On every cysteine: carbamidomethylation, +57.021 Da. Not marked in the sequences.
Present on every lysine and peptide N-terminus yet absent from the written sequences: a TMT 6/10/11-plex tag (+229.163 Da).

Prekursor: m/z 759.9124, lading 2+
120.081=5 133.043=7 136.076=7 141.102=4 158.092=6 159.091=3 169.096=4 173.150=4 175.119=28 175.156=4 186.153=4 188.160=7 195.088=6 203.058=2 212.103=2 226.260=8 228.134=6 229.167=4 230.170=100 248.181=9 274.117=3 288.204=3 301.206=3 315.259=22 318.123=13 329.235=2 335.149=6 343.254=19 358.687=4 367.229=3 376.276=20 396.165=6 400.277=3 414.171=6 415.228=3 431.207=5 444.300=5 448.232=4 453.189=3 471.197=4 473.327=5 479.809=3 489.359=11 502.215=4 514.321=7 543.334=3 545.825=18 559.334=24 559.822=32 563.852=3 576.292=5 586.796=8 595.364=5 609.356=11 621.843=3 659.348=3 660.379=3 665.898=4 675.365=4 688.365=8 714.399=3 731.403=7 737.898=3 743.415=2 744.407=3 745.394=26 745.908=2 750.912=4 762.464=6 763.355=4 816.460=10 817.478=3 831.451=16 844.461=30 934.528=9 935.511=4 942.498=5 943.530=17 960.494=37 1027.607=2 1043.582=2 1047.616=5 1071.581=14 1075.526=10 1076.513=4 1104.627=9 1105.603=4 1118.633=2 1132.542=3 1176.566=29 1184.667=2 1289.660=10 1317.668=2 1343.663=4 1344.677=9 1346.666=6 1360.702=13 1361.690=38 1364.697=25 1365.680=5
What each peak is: 133.043 [imm(C(cam))], 158.092 [y1-NH3+], 175.119 [y1+], 230.170 [whole tag], 315.259 [a1+], 318.123 [y2-NH3+], 335.149 [y2+], 343.254 [b1+], 431.207 [y3-NH3+], 444.300 [b2+], 448.232 [y3+], 559.334 [b3+], 576.292 [y4+], 660.379 [a4+], 675.365 [y5+], 688.365 [b4+], 745.394 [b5+], 750.912 [precursor-H2O++], 831.451 [y7+], 844.461 [b6+], 943.530 [b7+], 960.494 [y8+], 1071.581 [b8+], 1075.526 [y9+], 1176.566 [y10+], 1184.667 [b9+]
Assignment: ITDEGVVQICR (0.99)
Mods: only the fixed ones
Formula: C61[13C]4H112N17[15N]O21S
Intensity explained: 49%
Cleavages seen: 10 of 10
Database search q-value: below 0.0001
Taxon: Homo sapiens

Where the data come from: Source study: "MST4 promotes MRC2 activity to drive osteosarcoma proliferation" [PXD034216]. In terms of species, the sample is from Homo sapiens. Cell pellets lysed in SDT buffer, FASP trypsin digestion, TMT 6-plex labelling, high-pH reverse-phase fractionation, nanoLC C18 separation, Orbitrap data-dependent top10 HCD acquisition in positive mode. Conditions of this sample: strain: SaOS-2; material: osteosarcoma cells; tmt mix: MST4 overexpression and empty vector control, three replicates each. The digest was prepared with trypsin. Instrument: Orbitrap Fusion; fragmentation: HCD.